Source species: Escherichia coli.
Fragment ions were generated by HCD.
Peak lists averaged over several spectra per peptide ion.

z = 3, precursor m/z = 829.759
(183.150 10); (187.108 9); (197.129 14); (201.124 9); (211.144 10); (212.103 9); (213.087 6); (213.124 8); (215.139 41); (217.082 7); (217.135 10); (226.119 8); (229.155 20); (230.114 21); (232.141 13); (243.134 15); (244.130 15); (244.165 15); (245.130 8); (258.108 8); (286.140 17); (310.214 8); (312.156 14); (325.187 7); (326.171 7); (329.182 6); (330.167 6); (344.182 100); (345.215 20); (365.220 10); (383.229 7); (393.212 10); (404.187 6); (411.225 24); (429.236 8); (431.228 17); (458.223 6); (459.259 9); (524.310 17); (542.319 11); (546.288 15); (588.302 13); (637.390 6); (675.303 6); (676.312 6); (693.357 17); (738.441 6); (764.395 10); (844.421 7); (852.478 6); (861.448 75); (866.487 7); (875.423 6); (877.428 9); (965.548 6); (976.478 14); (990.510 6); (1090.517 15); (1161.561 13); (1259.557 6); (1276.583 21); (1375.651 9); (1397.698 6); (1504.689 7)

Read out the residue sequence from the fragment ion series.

The precursor is at m/z 829.759, its charge is 3+, and its neutral mass is 2486.255 Da.

The y series is read from the C-terminus and starts from water plus a proton (19.018):
y? 345.215: +326.197 = residues not identified by this step
y? 459.259: +114.044 = N
y? 546.288: +87.029 = S
y? 693.357: +147.069 = F
y? 764.395: +71.038 = A
y? 861.448: +97.053 = P
y? 976.478: +115.030 = D
y? 1090.517: +114.039 = N
y? 1161.561: +71.044 = A
y? 1276.583: +115.022 = D
y? 1375.651: +99.068 = V
y? 1504.689: +129.038 = E
Going from the last y ion to the whole peptide (MH+): 982.57 = residues not identified by this step

We read the b series from the N-terminus, starting from a proton (1.007):
b2 243.134: +242.127 = a gap that could be E + L/I, or K + N
b3 330.167: +87.033 = S
b4 429.236: +99.069 = V
b5 542.319: +113.083 = L/I

b 542.319 plus y 1504.689 differs from the neutral mass plus two protons by 441.26 = residues not identified by this step

These singly charged ions give only part of the sequence: (242.127 Da)SVL(441.26 Da)EVDANDPAFSN(326.197 Da). Mass does not tell L from I, so L stands for either.

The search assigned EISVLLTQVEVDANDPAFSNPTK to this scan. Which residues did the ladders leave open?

242.127 = EI (calculated 242.127)
441.26 = LTQV (calculated 441.259)
326.197 = PTK (calculated 326.195)
Peptide mass: 2486.254 Da (calculated).

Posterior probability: 99%
Explained peaks:
187.108: internal SV
201.124: internal IS
212.103: internal NP
213.087: internal DP
215.139: a2+
230.114: internal TQ
243.134: b2+
286.140: internal VDA
312.156: b3-H2O+
329.182: internal TQV
330.167: b3+
345.215: y3+
411.225: b4-H2O+
429.236: b4+
431.228: y8++
458.223: internal TQVE
459.259: y4+
524.310: b5-H2O+
542.319: b5+
546.288: y5+
637.390: b6-H2O+
693.357: y6+
738.441: b7-H2O+
764.395: y7+
844.421: y8-NH3+
861.448: y8+
976.478: y9+
1090.517: y10+
1161.561: y11+
1259.557: y12-NH3+
1276.583: y12+
1375.651: y13+
1504.689: y14+